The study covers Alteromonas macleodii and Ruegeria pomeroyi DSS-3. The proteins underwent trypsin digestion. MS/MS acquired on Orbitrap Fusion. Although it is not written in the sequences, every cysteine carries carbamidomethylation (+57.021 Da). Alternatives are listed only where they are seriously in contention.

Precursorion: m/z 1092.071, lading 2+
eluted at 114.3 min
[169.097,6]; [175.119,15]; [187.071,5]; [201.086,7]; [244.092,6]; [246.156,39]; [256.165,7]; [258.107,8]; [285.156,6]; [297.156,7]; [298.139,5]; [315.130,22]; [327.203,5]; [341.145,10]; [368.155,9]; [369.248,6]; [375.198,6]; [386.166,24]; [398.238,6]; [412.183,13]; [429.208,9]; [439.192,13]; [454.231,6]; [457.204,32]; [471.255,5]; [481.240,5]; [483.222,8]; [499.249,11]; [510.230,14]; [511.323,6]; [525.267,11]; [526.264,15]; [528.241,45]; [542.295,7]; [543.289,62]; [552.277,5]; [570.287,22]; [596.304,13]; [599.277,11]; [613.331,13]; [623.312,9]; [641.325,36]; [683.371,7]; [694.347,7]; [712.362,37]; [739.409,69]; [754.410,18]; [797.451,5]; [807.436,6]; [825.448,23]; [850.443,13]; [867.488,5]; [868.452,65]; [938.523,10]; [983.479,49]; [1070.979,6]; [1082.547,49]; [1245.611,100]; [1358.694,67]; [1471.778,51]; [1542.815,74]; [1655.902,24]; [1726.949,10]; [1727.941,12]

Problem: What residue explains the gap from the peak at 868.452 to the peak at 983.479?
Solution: The spacing comes out at 115.027. That corresponds to aspartate (D), residue mass 115.027.

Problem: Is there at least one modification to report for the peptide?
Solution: The answer is no.

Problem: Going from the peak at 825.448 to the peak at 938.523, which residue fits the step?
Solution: Taking the difference yields 113.075, in agreement with leucine or isoleucine (L/I), residue mass 113.084.

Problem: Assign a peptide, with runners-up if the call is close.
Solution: AAAGGEAIALLYVDEPVPAEAR 99%

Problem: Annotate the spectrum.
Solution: 169.097 internal-PA, 175.119 y1, 187.071 internal-GE, 201.086 internal-EA, 244.092 internal-GGE, 246.156 y2, 256.165 internal-AIA, 258.107 internal-GEA, 298.139 internal-PAE, 315.130 internal-AGGE, 369.248 internal-AIAL, 375.198 y3, 429.208 y4-NH3, 439.192 b6-H2O, 457.204 b6, 510.230 b7-H2O, 526.264 y5-NH3, 528.241 b7, 543.289 y5, 613.331 a8, 623.312 y11^2, 641.325 b8, 694.347 b9-H2O, 712.362 b9, 739.409 y7, 797.451 a10, 807.436 b10-H2O, 825.448 b10, 850.443 y8-H2O, 868.452 y8, 938.523 b11, 983.479 y9, 1082.547 y10, 1245.611 y11, 1358.694 y12, 1471.778 y13, 1542.815 y14, 1655.902 y15, 1726.949 y16, 1727.941 y16 13C

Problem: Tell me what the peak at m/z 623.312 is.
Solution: For m/z 623.312, the assignment is y11^2: the last 11 residues (YVDEPVPAEAR), charge 2+.